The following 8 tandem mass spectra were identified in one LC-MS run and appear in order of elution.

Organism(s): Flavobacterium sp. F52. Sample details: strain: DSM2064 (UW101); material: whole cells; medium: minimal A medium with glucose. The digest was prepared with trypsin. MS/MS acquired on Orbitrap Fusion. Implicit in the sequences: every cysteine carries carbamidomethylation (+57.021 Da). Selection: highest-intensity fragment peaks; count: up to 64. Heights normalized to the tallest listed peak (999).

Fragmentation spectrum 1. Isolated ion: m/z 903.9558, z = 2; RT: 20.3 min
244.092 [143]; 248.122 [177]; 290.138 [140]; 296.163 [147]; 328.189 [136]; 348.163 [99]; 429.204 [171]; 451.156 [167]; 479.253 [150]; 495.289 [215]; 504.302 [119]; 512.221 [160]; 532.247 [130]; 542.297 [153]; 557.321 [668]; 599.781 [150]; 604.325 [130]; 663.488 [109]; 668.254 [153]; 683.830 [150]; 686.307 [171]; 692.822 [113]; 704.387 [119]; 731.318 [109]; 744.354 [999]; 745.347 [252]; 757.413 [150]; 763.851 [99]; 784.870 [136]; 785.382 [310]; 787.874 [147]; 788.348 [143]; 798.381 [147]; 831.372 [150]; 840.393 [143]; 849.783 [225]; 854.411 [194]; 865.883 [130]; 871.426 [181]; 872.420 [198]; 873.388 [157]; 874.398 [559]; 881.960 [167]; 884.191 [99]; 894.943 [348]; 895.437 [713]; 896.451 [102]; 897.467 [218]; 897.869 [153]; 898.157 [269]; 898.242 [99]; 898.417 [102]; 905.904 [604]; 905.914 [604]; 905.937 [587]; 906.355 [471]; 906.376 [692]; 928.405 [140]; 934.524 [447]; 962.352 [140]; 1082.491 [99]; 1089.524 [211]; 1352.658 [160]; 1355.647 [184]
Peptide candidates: {"VLDKTYTIEPAQDGEK": "90%"}
Peak annotations: [(328.19, "b_3"), (557.32, "b_5"), (744.35, "y_7"), (854.41, "y_15^2+"), (873.39, "y_8"), (894.94, "precursor-H2O^2+"), (895.44, "precursor-NH3^2+"), (934.52, "b_8")]

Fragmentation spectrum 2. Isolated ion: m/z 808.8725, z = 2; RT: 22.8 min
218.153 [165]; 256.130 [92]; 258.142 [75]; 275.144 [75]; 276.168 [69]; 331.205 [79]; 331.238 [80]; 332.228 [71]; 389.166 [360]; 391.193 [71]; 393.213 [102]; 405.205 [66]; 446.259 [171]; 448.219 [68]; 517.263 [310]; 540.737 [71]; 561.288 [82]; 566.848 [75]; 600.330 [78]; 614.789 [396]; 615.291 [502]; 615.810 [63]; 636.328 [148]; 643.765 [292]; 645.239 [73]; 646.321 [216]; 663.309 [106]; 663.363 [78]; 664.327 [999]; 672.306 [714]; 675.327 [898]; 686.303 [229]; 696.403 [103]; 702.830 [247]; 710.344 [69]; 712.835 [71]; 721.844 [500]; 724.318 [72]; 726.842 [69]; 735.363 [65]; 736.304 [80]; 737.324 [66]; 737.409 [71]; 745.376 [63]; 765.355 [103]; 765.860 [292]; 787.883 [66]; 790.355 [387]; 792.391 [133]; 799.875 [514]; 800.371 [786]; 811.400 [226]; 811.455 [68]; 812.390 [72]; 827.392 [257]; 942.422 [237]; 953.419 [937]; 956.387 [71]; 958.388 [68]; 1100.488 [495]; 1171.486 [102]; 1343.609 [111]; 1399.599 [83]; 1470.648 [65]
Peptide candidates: {"SSVDKFYDNDDLAK": "99%"}
Peak annotations: [(218.15, "y_2"), (256.13, "b_3-H2O"), (276.17, "KF internal"), (331.24, "y_3"), (389.17, "b_4"), (446.26, "y_4"), (517.26, "b_5"), (561.29, "y_5"), (614.79, "y_10^2+"), (615.29, "y_10^2+ M+1"), (643.77, "b_11^2+"), (646.32, "b_6-H2O"), (663.31, "y_11-H2O^2+"), (664.33, "b_6"), (672.31, "y_11^2+"), (675.33, "y_6"), (712.84, "y_12-H2O^2+"), (721.84, "y_12^2+"), (765.36, "y_13^2+"), (790.36, "y_7"), (799.88, "precursor-H2O^2+"), (800.37, "precursor-NH3^2+"), (827.39, "b_7"), (942.42, "b_8"), (953.42, "y_8"), (1100.49, "y_9"), (1171.49, "b_10"), (1343.61, "y_11"), (1399.60, "b_12"), (1470.65, "b_13")]

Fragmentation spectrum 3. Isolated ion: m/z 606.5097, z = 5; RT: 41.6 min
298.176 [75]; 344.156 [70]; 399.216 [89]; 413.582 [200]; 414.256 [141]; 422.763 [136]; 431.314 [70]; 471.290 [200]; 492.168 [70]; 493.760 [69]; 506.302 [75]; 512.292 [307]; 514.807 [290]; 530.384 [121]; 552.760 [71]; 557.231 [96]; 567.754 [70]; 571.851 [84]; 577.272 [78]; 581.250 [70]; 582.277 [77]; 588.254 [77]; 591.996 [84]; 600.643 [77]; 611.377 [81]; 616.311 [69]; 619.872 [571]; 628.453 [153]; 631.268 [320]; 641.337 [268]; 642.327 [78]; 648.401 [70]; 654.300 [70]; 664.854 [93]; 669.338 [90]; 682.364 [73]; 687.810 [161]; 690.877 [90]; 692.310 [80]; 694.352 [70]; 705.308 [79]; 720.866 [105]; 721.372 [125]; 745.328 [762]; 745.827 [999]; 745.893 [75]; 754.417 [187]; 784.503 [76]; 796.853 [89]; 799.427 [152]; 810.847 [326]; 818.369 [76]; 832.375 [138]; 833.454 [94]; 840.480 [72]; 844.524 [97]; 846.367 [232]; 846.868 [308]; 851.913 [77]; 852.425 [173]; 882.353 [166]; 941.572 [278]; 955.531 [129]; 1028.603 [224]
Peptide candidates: {"GAWHEWDIHEIDMAVPLSPSEVLLKR": "90%"}
Peak annotations: [(298.18, "PLS internal"), (413.58, "y_11^3+"), (414.26, "y_7-NH3^2+"), (422.76, "y_7^2+"), (471.29, "y_8^2+"), (506.30, "y_9-NH3^2+"), (514.81, "y_9^2+"), (581.25, "b_5"), (619.87, "y_11^2+"), (628.45, "y_5"), (631.27, "b_10^2+"), (687.81, "b_11^2+"), (745.33, "b_12^2+"), (745.83, "b_12^2+ M+1"), (810.85, "b_13^2+"), (844.52, "y_7"), (846.37, "b_14^2+"), (846.87, "b_14^2+ M+1"), (882.35, "b_7"), (941.57, "y_8"), (1028.60, "y_9")]

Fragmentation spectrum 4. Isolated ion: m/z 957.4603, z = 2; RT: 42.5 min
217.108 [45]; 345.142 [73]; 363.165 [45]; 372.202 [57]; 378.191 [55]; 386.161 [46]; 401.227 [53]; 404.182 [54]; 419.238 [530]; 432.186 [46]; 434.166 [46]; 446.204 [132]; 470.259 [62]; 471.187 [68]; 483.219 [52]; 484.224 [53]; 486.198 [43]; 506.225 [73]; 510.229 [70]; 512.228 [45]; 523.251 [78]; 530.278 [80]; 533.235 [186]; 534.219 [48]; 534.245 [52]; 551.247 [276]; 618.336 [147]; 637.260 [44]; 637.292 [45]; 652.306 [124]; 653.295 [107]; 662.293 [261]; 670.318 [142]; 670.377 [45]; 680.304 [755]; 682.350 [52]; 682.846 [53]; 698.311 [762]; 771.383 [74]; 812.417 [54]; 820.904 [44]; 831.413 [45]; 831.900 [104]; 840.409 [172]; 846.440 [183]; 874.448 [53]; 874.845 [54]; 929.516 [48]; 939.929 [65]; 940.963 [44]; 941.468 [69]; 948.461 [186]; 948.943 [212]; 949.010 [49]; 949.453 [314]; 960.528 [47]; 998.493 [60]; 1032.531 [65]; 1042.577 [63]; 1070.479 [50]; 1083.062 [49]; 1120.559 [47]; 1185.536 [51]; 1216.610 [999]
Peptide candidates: {"FSTNTFPSWDLAQPFR": "90%"}
Peak annotations: [(363.17, "NTF internal"), (401.23, "y_3-H2O"), (419.24, "y_3"), (432.19, "b_4-H2O"), (486.20, "PSWD internal"), (523.25, "a_5"), (530.28, "y_4-NH3"), (533.24, "b_5-H2O"), (534.22, "b_5-NH3"), (551.25, "b_5"), (618.34, "y_5"), (670.32, "a_6"), (680.30, "b_6-H2O"), (682.35, "y_11^2+"), (682.85, "y_11^2+ M+1"), (698.31, "b_6"), (831.41, "y_14-H2O^2+"), (831.90, "y_14-NH3^2+"), (840.41, "y_14^2+"), (846.44, "y_7"), (948.46, "precursor-H2O^2+"), (948.94, "precursor-NH3^2+"), (1032.53, "y_8"), (1216.61, "y_10")]

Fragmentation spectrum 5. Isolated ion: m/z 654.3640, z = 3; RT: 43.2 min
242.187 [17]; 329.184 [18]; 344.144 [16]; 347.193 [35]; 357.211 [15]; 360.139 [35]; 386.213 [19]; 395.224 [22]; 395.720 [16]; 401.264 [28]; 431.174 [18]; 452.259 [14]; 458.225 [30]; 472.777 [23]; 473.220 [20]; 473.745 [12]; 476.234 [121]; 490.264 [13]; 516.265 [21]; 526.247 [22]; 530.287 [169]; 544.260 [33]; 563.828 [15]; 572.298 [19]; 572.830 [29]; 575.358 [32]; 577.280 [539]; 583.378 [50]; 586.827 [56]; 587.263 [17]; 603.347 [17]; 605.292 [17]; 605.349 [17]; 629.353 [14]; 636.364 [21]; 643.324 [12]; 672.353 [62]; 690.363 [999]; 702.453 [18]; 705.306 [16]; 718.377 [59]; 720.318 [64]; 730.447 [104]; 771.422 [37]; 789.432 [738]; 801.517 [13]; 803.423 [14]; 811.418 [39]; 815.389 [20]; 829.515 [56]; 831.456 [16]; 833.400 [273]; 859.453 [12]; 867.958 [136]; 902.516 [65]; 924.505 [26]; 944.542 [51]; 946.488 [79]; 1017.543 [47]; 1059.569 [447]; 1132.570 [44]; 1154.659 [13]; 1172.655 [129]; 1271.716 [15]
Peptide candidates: {"IIIKDFVDDIVLTEEAK": "99%"}
Peak annotations: [(242.19, "IK internal"), (329.18, "y_3-H2O"), (344.14, "DDI internal"), (347.19, "y_3"), (357.21, "b_6-NH3^2+"), (360.14, "TEE internal"), (386.21, "y_7-H2O^2+"), (395.22, "y_7^2+"), (431.17, "TEEA internal"), (458.23, "y_4-H2O"), (472.78, "b_8^2+"), (473.22, "LTEE internal"), (476.23, "y_4"), (490.26, "KDFV internal"), (530.29, "b_9^2+"), (577.28, "y_5"), (583.38, "b_5"), (586.83, "b_10^2+"), (636.36, "b_11^2+"), (672.35, "y_6-H2O"), (690.36, "y_6"), (702.45, "a_6"), (730.45, "b_6"), (771.42, "y_7-H2O"), (789.43, "y_7"), (801.52, "a_7"), (811.42, "y_14^2+"), (829.52, "b_7"), (859.45, "y_15-NH3^2+"), (867.96, "y_15^2+"), (902.52, "y_8"), (924.51, "y_16^2+"), (944.54, "b_8"), (1017.54, "y_9"), (1059.57, "b_9"), (1132.57, "y_10"), (1172.66, "b_10"), (1271.72, "b_11")]

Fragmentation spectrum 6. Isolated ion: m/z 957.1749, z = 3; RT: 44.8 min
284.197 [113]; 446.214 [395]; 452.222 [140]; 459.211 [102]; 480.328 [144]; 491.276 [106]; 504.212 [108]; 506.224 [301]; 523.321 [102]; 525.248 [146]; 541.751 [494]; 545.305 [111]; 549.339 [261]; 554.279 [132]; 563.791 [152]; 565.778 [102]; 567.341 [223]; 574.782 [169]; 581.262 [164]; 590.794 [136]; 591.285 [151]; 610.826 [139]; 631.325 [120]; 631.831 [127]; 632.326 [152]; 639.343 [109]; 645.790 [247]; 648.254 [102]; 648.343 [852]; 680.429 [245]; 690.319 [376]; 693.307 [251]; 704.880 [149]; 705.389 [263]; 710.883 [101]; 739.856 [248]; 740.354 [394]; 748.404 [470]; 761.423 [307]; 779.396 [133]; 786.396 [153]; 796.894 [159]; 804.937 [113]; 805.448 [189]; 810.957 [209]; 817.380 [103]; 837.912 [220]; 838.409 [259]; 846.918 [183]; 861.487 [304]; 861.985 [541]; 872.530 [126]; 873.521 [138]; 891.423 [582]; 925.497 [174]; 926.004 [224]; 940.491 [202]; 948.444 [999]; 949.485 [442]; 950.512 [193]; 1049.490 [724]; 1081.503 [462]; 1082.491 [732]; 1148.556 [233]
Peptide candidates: {"TVPVGILGTAEDATLGLIVTGPNVESAM(+15.99)K": "90%"}
Peak annotations: [(284.20, "GIL internal"), (446.21, "y_8^2+"), (525.25, "y_10^2+"), (549.34, "b_6-H2O"), (565.78, "y_11-H2O^2+"), (567.34, "b_6"), (574.78, "y_11^2+"), (581.26, "y_5"), (631.33, "y_12^2+"), (631.83, "y_12^2+ M+1"), (680.43, "b_7"), (891.42, "y_8"), (948.44, "y_9"), (1049.49, "y_10"), (1148.56, "y_11")]

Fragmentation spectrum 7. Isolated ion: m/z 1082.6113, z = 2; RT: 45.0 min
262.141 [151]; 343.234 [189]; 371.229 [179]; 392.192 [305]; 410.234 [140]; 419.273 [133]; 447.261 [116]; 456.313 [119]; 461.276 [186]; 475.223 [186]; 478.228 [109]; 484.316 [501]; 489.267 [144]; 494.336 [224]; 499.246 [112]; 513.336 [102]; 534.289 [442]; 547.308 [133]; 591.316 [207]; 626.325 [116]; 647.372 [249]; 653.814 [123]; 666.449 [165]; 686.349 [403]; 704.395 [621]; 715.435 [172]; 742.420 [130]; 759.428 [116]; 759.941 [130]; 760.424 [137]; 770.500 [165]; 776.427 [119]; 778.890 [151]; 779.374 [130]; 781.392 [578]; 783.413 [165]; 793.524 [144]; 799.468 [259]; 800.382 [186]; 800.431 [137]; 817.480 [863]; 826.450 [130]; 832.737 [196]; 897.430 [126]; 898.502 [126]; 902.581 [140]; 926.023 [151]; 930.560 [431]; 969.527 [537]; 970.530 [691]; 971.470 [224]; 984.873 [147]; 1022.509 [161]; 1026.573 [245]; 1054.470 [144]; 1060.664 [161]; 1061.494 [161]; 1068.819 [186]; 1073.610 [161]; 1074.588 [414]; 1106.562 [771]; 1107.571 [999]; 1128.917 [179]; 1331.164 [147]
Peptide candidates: {"ILSGLYGLLKPLDLMQAYR": "99%"}
Peak annotations: [(343.23, "a_4"), (371.23, "b_4"), (392.19, "y_3-NH3"), (447.26, "LYGL internal"), (484.32, "b_5"), (647.37, "b_6"), (704.40, "b_7"), (759.43, "y_13^2+"), (781.39, "y_6"), (799.47, "b_8-H2O"), (817.48, "b_8"), (926.02, "y_16^2+"), (930.56, "b_9"), (969.53, "y_17^2+"), (1073.61, "precursor-H2O^2+"), (1106.56, "y_9"), (1107.57, "y_9 M+1")]

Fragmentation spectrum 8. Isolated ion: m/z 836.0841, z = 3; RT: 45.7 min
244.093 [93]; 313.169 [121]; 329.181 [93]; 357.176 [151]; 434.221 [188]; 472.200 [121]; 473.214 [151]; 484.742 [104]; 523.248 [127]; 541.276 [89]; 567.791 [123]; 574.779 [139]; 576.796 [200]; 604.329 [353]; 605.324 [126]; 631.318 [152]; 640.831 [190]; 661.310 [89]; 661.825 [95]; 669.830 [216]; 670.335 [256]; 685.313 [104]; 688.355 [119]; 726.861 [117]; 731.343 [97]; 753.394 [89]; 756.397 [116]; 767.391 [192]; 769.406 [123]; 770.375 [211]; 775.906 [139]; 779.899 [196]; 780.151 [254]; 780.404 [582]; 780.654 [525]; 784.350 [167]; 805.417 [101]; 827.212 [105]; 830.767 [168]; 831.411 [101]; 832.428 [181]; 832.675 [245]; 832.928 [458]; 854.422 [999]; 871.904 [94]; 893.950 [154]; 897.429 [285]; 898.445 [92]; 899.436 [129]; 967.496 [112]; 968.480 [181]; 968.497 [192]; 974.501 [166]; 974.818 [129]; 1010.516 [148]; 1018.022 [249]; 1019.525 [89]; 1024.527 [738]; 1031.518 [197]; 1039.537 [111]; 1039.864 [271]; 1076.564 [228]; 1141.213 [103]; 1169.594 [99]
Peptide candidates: {"GGEIDPNTLISAWQGISYGIESAK": "99%"}
Peak annotations: [(244.09, "b_3"), (329.18, "a_4"), (357.18, "b_4"), (434.22, "y_4"), (472.20, "b_5"), (473.21, "SAWQ internal"), (567.79, "y_11-H2O^2+"), (576.80, "y_11^2+"), (604.33, "y_6"), (669.83, "y_12^2+"), (670.34, "y_12^2+ M+1"), (767.39, "y_7"), (784.35, "b_8"), (805.42, "y_15^2+"), (854.42, "y_8"), (897.43, "b_9"), (967.50, "y_9"), (1010.52, "b_10"), (1018.02, "y_19^2+"), (1024.53, "y_10")]